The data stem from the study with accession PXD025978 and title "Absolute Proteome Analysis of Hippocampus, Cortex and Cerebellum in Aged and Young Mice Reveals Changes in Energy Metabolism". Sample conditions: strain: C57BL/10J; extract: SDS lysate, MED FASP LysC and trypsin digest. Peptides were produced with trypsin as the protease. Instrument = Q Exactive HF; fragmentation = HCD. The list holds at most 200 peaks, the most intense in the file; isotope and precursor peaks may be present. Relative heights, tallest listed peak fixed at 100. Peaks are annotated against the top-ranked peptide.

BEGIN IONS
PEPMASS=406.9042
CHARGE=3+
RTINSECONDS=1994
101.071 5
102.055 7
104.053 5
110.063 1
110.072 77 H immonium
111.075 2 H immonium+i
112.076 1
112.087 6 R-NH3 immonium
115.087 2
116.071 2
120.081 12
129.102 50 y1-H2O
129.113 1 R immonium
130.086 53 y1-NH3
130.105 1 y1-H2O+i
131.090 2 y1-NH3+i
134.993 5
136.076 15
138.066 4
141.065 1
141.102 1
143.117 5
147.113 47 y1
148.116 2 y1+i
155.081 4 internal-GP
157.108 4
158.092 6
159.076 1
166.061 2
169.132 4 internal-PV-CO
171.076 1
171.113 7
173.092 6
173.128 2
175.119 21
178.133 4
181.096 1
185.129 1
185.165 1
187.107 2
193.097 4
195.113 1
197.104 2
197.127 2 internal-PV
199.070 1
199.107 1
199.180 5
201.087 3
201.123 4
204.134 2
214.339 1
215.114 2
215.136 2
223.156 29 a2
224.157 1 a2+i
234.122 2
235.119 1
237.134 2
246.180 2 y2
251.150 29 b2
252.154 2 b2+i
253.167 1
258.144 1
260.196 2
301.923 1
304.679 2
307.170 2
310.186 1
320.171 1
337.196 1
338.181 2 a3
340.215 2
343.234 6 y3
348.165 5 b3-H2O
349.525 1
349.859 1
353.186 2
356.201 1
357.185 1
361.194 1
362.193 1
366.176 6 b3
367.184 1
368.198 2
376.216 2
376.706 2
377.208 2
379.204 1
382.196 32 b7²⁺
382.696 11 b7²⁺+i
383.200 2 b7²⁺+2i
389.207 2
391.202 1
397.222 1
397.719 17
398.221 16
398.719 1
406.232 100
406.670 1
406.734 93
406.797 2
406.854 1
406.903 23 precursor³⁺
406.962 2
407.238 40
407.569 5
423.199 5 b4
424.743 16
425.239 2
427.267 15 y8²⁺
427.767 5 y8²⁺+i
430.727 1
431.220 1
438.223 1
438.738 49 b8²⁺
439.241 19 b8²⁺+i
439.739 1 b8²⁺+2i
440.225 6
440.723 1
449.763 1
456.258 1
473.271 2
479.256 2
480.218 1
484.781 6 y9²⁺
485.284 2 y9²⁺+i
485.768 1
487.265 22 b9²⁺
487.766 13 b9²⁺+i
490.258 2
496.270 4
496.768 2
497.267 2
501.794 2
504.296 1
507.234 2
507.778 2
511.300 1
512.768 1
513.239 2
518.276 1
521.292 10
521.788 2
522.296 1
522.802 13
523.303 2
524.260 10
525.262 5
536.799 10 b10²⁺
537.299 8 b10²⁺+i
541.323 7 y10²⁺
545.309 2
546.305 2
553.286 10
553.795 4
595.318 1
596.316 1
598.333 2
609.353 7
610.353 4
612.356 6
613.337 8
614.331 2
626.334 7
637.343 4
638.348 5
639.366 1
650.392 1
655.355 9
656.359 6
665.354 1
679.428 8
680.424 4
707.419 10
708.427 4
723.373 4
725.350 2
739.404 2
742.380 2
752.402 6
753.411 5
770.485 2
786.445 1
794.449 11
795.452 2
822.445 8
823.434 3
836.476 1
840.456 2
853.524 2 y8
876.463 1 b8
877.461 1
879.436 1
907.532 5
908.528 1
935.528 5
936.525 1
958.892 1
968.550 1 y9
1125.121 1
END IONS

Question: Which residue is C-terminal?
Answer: K (lysine).

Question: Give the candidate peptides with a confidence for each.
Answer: HLDGPSRIPVK 99%

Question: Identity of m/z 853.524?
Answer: You are looking at y8 at m/z 853.524, which corresponds to the last 8 residues (GPSRIPVK), charge 1+.

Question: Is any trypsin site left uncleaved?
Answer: 1 (after R7).